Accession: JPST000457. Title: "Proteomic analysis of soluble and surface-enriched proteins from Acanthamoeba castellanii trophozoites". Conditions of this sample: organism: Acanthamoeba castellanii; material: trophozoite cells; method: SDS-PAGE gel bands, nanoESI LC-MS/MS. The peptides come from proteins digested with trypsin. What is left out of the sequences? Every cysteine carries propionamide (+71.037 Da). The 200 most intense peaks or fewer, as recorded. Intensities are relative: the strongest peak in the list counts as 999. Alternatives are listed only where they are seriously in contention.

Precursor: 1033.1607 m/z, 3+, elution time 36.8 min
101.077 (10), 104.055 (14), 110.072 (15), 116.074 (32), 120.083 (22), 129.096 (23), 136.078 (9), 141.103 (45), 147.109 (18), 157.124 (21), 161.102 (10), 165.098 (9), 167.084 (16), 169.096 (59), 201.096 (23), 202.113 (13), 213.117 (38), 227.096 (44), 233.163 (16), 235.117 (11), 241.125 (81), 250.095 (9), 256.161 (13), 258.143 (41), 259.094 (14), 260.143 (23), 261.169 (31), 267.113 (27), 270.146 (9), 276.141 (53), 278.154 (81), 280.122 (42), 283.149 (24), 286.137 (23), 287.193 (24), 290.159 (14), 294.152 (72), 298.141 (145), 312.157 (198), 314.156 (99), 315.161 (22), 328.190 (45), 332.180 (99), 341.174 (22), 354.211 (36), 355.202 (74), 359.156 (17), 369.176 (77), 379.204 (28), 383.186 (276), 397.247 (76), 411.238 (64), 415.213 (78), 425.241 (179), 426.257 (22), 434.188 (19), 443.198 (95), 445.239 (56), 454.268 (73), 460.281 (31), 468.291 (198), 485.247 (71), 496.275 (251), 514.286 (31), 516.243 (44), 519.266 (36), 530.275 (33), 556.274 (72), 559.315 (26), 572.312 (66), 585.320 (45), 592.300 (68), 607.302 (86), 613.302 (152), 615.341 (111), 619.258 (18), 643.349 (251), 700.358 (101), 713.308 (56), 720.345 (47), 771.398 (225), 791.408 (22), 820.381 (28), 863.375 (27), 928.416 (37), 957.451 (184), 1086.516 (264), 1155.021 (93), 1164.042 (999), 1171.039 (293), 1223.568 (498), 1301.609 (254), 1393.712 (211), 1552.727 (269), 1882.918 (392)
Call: APE(+14.02)ALFQPSFLGME(+14.02)SAGIHETTYNSIMK [fairly high]
Elemental formula: C139H213N33O43S2
Theoretical neutral mass: 3096.4936 Da
Share of listed intensity explained: 62%
Neutral mass: 3096.460 Da
Order not shown by the fragments: A1-P2, P8-L11, G12-A16, G17-I18, T21-Y23, N24-I26
Marked peaks:
mz,ion
147.11,y1
278.15,y2
592.30,y5
957.45,y8
1086.52,y9
1223.57,y10
1393.71,y12
1882.92,y17
1164.04,y21²⁺
1301.61,y23²⁺
169.10,b2
312.16,b3
383.19,b4
496.28,b5
643.35,b6
771.40,b7
260.14,y2-H2O
369.18,y6-H2O²⁺
1155.02,y21-H2O²⁺
294.15,b3-H2O
141.10,a2
615.34,a6
315.16,NSI internal
328.19,E(+14.02)AL internal
359.16,E(+14.02)SAG internal
379.20,AGIH internal
425.24,PE(+14.02)AL internal
445.24,PSFL internal
572.31,PE(+14.02)ALF internal
700.36,PE(+14.02)ALFQ internal
104.06,imm M
110.07,imm H
120.08,imm F